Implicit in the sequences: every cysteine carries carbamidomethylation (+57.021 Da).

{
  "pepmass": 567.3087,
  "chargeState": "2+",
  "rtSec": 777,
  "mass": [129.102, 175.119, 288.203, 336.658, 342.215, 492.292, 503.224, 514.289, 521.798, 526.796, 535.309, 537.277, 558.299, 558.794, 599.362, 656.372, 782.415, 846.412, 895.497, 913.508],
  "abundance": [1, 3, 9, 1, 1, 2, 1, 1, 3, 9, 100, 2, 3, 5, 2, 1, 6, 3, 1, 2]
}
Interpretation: RKEGM[Oxidation]VELR
Confidence: highly likely
Chemical formula: C46H84N16O15S | Calculated monoisotopic mass: 1132.6023 Da | Mass error: +0.5 ppm | Explained intensity: 85% | Backbone bonds with an ion: 2 of 8 | Protein's organism: Pisum sativum | Observed mass: 1132.603 Da | Order not shown by the fragments: R1-E7
Fragment matches: 175.12 -> y1; 288.20 -> y2; 535.31 -> parent-CH4SO²⁺; 558.30 -> parent-H2O²⁺; 558.79 -> parent-NH3²⁺; 656.37 -> y6-CH4SO; 782.42 -> b7-CH4SO; 846.41 -> b7; 895.50 -> b8-CH4SO; 913.51 -> y8-CH4SO

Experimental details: The sample was prepared from Lathyrus oleraceus. Sample details: material: chloroplast membrane fraction; extract: sucrose gradient membrane fraction, in-gel tryptic digest. Digested with trypsin. Spectra were acquired on Orbitrap Eclipse.